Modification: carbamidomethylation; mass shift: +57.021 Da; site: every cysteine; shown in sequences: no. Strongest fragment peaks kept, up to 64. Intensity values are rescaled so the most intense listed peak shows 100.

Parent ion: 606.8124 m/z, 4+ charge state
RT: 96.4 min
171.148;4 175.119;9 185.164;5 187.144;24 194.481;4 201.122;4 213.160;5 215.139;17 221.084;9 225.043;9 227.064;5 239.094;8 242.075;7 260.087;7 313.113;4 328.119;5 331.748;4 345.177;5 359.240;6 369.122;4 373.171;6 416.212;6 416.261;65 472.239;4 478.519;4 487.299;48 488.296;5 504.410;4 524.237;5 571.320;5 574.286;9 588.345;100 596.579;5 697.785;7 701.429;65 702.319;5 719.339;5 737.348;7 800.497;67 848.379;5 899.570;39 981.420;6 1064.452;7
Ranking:
- ITGTSNYEDTAGSDIVVITAGIAR | 99%
Chemical formula: C103H170N28O39; Calculated mass: 2423.2180 Da; Error: +1.0 ppm; Share of listed intensity explained: 82%; Bonds covered: 12 of 23; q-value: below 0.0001; Precursor neutral mass: 2423.220 Da; Residues whose order the peaks leave open: I1-T2, G3-N6, E8-D9, T10-I15, I22-A23
Fragment matches:
171.148;4(n/a) 175.119;9(y1) 185.164;5(internal IV-CO) 187.144;24(a2) 194.481;4(n/a) 201.122;4(n/a) 213.160;5(internal IV) 215.139;17(b2) 221.084;9(n/a) 225.043;9(n/a) 227.064;5(n/a) 239.094;8(n/a) 242.075;7(internal GSD-H2O) 260.087;7(internal GSD) 313.113;4(n/a) 328.119;5(n/a) 331.748;4(n/a) 345.177;5(n/a) 359.240;6(y3) 369.122;4(n/a) 373.171;6(internal GSDI) 416.212;6(n/a) 416.261;65(y4) 472.239;4(n/a) 478.519;4(n/a) 487.299;48(y5) 488.296;5(n/a) 504.410;4(n/a) 524.237;5(n/a) 571.320;5(y6-NH3) 574.286;9(b6) 588.345;100(y6) 596.579;5(n/a) 697.785;7(n/a) 701.429;65(y7) 702.319;5(n/a) 719.339;5(b7-H2O) 737.348;7(b7) 800.497;67(y8) 848.379;5(b8-H2O) 899.570;39(y9) 981.420;6(b9) 1064.452;7(b10-H2O)

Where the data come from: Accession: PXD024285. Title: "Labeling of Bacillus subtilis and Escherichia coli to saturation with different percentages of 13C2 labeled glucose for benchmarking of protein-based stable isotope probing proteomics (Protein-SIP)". Species in the dataset: Escherichia coli and Bacillus subtilis subsp. subtilis 6051-HGW. Recorded for this sample: strain: ATCC 6051; material: cells; medium: Bacillus minimal medium with glucose; treatment: glucose-2-13C labeling; dose: 0% 13C2 glucose (natural abundance). Cleavage enzyme: trypsin. Acquisition: HCD on Q Exactive Plus.